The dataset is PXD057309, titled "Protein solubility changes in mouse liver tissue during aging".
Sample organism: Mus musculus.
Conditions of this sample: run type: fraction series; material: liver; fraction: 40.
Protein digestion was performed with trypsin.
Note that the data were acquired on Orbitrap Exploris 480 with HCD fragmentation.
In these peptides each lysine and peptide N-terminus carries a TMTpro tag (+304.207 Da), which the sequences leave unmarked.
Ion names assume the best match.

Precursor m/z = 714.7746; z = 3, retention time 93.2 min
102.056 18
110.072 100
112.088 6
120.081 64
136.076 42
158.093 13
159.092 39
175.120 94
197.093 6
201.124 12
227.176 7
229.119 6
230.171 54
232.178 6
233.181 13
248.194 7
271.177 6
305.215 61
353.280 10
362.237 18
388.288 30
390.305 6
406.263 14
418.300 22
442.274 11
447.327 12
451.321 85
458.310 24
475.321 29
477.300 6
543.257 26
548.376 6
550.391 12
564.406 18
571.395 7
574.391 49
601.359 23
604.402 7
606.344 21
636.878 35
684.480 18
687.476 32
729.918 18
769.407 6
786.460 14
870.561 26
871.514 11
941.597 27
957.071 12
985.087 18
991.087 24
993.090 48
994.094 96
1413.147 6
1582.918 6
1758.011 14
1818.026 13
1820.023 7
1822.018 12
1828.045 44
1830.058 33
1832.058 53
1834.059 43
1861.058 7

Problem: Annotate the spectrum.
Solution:
m/z 175.120: y(1)+ +R
m/z 458.310: y(4)+ +GLL
m/z 571.395: y(5)+ +L
m/z 684.480: y(6)+ +L
m/z 870.561: y(7)+ +W
m/z 941.597: y(8)+ +A
m/z 406.263: b(1)+ +T
m/z 477.300: b(2)+ +A
m/z 606.344: b(3)+ +E
m/z 769.407: b(4)+ +Y
m/z 601.359: b(5)++ +K
m/z 636.878: b(6)++ +A
m/z 729.918: b(7)++ +W
m/z 786.460: b(8)++ +L
m/z 871.514: b(10)++ +LG
m/z 158.093: y(1)-NH3+
m/z 271.177: y(2)-NH3+
m/z 102.056: immonium E
m/z 112.088: immonium R-NH3
m/z 136.076: immonium Y
m/z 159.092: immonium W
m/z 305.215: tag ion

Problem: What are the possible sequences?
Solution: TAEYKAWLLGLLR, probability 0.99

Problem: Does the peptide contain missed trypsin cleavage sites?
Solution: The peptide has 1, after K5.

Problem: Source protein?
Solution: Glycine N-methyltransferase (Gnmt, Q9QXF8), residues 42 to 54; number of other genes with the same peptide: 1.

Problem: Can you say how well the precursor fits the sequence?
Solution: From the calculated m/z, 714.7692, an error of +7.5 ppm follows.

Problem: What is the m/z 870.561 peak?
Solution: m/z 870.561 is identified as y(7)+, representing the last 7 residues (WLLGLLR), charge 1+.